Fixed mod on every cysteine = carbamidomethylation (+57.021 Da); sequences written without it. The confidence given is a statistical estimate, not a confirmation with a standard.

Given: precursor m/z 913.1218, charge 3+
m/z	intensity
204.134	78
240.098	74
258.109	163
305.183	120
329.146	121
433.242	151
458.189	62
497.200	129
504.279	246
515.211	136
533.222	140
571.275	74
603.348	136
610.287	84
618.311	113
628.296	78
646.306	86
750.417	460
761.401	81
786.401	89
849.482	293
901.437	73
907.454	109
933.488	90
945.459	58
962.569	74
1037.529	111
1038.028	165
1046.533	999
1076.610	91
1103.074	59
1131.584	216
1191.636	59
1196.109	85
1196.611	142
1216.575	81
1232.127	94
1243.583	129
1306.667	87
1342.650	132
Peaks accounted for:
204.134	y2
305.183	y3
433.242	y5
504.279	y6
603.348	y7
750.417	y8
849.482	y9
962.569	y10
1076.610	y11
1191.636	y12
1306.667	y13
761.401	y15^2+
933.488	y18^2+
1046.533	y20^2+
1103.074	y21^2+
1131.584	y22^2+
1196.109	y23^2+
533.222	b6
646.306	b7
1216.575	b12
1037.529	y20-H2O^2+
1038.028	y20-NH3^2+
258.109	b3-H2O
329.146	b4-H2O
458.189	b5-H2O
515.211	b6-H2O
628.296	b7-H2O
618.311	a7
907.454	prec-NH3^3+
571.275	int PEKTD
1196.611	y23^2+ isotope
Sequences that fit:
#1 SSTAEGIPEKTDSKDDNLVFVAGATGK | confident, 99%
PTMs: none; Molecular formula: C116H189N31O45; Matched intensity: 85%; Backbone bonds with an ion: 17 of 26; Precursor neutral mass: 2736.344 Da; Order not shown by the fragments: S1-A4, P8-E9, K10-D12, S13-K14, G23-A24, G26-K27

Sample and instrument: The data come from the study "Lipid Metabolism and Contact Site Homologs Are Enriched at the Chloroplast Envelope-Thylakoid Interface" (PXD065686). The origin of the sample is Lathyrus oleraceus. Recorded for this sample: material: chloroplast membrane fraction; extract: sucrose gradient membrane fraction, in-gel tryptic digest. Protein cleavage by trypsin. Instrument | Orbitrap Eclipse.